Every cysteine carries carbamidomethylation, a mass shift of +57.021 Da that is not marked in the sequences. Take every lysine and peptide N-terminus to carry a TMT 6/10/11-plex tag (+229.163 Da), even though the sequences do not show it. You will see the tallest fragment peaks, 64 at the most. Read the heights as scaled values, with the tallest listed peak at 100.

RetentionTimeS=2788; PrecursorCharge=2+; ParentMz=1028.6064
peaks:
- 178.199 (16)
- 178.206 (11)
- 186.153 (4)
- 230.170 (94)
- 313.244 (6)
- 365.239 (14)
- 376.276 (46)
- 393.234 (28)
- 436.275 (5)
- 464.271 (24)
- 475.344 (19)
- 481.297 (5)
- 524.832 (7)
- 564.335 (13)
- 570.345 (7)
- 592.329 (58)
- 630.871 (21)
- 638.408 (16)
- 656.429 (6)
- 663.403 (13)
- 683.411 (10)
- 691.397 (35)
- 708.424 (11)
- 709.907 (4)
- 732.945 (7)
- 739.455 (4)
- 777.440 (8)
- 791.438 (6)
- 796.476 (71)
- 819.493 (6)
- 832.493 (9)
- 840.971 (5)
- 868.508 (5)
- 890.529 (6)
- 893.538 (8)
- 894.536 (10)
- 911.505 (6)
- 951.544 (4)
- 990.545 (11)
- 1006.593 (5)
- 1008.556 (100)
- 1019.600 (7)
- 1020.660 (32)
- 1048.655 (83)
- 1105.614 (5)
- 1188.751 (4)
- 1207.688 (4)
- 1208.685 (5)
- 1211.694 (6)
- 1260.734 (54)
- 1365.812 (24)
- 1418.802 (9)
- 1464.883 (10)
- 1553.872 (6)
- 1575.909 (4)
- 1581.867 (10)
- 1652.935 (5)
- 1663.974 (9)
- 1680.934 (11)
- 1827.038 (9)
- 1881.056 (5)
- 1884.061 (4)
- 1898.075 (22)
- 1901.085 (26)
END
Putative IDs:
1. YAQVKPDGTYVK, almost certain
PTMs: only the fixed ones; Theoretical neutral mass: 2055.1973 Da; Share of listed intensity explained: 82%; Cleavages seen: 11 of 11; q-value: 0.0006; Observed mass: 2055.198 Da; Residues the ladder does not order: none
Fragment matches:
m/z 230.170: cleaved tag
m/z 365.239: a1
m/z 376.276: y1
m/z 393.234: b1
m/z 436.275: a2
m/z 464.271: b2
m/z 475.344: y2
m/z 564.335: a3
m/z 570.345: int. KPD
m/z 592.329: b3
m/z 630.871: b7^2
m/z 638.408: y3
m/z 656.429: int. AQVK
m/z 663.403: a4
m/z 683.411: y8^2
m/z 691.397: b4
m/z 709.907: b9^2
m/z 732.945: y9^2
m/z 739.455: y4
m/z 791.438: b10^2
m/z 796.476: y5
m/z 832.493: y11^2
m/z 840.971: b11^2
m/z 911.505: y6
m/z 990.545: y7-18
m/z 1008.556: y7
m/z 1019.600: precursor-18^2
m/z 1020.660: a5
m/z 1048.655: b5
m/z 1260.734: b7
m/z 1365.812: y8
m/z 1418.802: b9
m/z 1464.883: y9
m/z 1553.872: a10
m/z 1575.909: y10-17
m/z 1581.867: b10
m/z 1652.935: a11
m/z 1663.974: y11
m/z 1680.934: b11

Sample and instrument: Organism(s): Mus musculus. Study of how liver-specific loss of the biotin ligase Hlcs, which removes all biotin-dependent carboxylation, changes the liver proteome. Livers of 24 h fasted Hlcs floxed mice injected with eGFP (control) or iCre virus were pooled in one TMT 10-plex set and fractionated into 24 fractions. Sample details: run type: fraction series; material: liver; genotype: Hlcs floxed; time: 24 h fasted; tmt mix: eGFP-injected control and iCre-injected Hlcs liver knockout; fraction: 10. The protease here was trypsin. Acquired on Orbitrap Fusion Lumos with HCD.